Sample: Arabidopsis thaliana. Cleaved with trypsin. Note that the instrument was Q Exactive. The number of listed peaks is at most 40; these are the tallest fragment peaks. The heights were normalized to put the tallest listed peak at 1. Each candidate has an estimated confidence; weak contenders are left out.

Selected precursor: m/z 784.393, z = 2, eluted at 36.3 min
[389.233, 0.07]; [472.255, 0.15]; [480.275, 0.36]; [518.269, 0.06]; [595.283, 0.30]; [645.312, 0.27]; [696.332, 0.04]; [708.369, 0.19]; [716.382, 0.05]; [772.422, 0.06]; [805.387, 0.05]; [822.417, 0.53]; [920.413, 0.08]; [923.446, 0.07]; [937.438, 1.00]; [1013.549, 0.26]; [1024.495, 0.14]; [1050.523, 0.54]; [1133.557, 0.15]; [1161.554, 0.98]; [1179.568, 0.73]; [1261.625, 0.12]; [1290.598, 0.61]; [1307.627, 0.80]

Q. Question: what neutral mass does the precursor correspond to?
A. Mass (neutral) 1566.771 Da, computed as (m/z − 1.00728) × 2.

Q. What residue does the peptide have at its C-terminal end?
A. That is arginine (R).

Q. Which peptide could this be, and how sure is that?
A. LFQT(+27.99)IDNLDYAAR, probable, 90%

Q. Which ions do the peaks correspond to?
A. 595.28 [y5], 708.37 [y6], 822.42 [y7], 937.44 [y8], 1050.52 [y9], 1179.57 [y10], 1307.63 [y11], 518.27 [b4], 805.39 [y7-NH3], 920.41 [y8-NH3], 1161.55 [y10-H2O], 1290.60 [y11-NH3], 645.31 [y11-H2O^2+]

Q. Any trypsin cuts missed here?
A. Count: 0.

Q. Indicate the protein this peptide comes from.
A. Oxygen-evolving enhancer protein 3-2, chloroplastic (PSBQ2, Q41932), residues 192 to 204 (not unique: other genes encoding it, 1).